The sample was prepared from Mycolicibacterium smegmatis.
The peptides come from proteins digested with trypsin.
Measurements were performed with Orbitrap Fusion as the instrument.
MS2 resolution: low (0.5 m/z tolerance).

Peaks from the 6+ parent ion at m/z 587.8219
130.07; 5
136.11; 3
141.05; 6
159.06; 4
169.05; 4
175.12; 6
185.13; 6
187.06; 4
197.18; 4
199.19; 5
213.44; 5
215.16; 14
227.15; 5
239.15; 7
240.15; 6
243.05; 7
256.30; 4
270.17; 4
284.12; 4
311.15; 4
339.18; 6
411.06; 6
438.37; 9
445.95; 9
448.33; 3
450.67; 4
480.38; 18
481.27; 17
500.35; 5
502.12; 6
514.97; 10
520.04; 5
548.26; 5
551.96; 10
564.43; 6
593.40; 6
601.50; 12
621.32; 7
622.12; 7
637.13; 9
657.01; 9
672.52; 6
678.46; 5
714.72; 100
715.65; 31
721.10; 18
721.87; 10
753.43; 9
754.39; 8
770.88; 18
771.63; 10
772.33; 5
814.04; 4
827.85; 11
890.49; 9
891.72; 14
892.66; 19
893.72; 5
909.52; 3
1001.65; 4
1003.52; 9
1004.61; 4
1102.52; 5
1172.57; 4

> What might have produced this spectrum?
VRPFRPFQVNADLLELADPAAVVLHC[+57.0215]LPAHR
Estimated confidence: firm

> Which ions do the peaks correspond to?
714.72 → b12 2+
770.88 → b13 2+
480.38 → y4
721.10 → y13 2+
601.50 → y10 2+
827.85 → b14 2+
514.97 → b8 2+
551.96 → y9 2+
753.43 → y6 or b6
1003.52 → y8
890.49 → y7
445.95 → y7 2+
657.01 → b11 2+
637.13 → y11 2+
239.15 → b2-NH3
175.12 → y1
672.52 → y12 2+
564.43 → b9 2+
593.40 → y5
1102.52 → y9
500.35 → b4
256.30 → b2
814.04 → y15 2+
1004.61 → y8 M+1

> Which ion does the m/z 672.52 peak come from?
That peak, m/z 672.52, is y12 2+: the last 12 residues (AAVVLHCLPAHR), charge 2+.